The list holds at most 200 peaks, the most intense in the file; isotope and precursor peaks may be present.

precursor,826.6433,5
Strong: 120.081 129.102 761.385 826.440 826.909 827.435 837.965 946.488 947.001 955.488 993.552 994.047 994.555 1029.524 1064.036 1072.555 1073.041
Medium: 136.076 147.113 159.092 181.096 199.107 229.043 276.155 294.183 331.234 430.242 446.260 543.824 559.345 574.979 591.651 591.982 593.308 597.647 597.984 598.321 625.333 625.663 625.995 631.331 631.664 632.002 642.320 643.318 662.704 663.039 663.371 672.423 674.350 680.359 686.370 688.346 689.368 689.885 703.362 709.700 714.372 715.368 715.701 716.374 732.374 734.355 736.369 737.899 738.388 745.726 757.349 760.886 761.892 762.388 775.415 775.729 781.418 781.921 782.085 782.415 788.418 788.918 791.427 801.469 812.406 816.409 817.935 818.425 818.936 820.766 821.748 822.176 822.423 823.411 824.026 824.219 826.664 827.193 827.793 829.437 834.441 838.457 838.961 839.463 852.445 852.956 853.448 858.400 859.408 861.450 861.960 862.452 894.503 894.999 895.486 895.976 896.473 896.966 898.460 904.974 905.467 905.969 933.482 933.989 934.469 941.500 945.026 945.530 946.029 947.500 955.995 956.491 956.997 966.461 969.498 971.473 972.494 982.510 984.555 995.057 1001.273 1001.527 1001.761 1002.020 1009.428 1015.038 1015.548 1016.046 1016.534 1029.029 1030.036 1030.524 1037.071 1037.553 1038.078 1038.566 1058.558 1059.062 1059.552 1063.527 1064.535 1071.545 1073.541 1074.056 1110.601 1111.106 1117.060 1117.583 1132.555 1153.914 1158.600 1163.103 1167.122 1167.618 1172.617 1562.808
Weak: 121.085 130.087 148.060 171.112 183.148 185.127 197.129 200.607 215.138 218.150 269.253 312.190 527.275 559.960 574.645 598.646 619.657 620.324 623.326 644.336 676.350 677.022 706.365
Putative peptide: KNLTRATARAPYFSGSSTFSPTILSSDKETIEIIDLAK
Probability correct: 90%
Modifications: none
Error: +1.4 ppm
Matched intensity: 41%
Backbone bonds with an ion: 18 of 37
Protein: Kinesin-like protein KIF21A (KIF21A, Q7Z4S6)
Residues: 505-542
Taxon: Homo sapiens
Observed mass: 4128.180 Da
Residues the ladder does not order: K1-G15, S26-I31
Labelled peaks:
mz,ion
147.113,y1
218.150,y2
331.234,y3
446.260,y4
559.345,y5
672.423,y6
801.469,y7
737.899,y13++
781.418,y14++
837.965,y15++
894.503,y16++
945.026,y17++
993.552,y18++
662.704,y18+++
1037.071,y19++
1110.601,y20++
817.935,b15++
861.450,b16++
574.645,b16+++
904.974,b17++
955.488,b18++
1029.029,b19++
1072.555,b20++
715.368,b20+++
129.102,y1-H2O
130.087,y1-NH3
829.437,y15-NH3++
984.555,y18-H2O++
852.445,b16-H2O++
852.956,b16-NH3++
895.976,b17-H2O++
896.473,b17-NH3++
946.488,b18-H2O++
1063.527,b20-H2O++
1064.036,b20-NH3++
171.112,int PT-CO
181.096,int PT-H2O
185.127,int LA
197.129,int LT-H2O
199.107,int PT
215.138,int LT
294.183,int PTI-H2O
312.190,int PTI
120.081,Imm-F
136.076,Imm-Y
121.085,Imm-F isotope
663.039,y18+++ isotope
663.371,y18+++ 2nd isotope
715.701,b20+++ isotope
781.921,y14++ isotope
861.960,b16++ isotope
894.999,y16++ isotope
945.530,y17++ isotope
946.029,y17++ 2nd isotope
955.995,b18++ isotope
956.491,b18++ 2nd isotope
956.997,b18++ 3rd isotope
994.047,y18++ isotope
994.555,y18++ 2nd isotope
995.057,y18++ 3rd isotope
1029.524,b19++ isotope
1064.535,b20-NH3++ isotope
1111.106,y20++ isotope
Probably co-isolated: KNRPTSISWDGLDSGKLYTLVLTDPDAPSR, charge 4, m/z 826.43; its peaks: y4 430.242, y6 642.320, y7 757.349, y9 971.473

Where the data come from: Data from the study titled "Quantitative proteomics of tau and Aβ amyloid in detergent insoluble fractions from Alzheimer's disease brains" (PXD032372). Species sampled: Homo sapiens. Cleaved with Lys-N. Precursors were fragmented using HCD; instrument: Orbitrap Eclipse.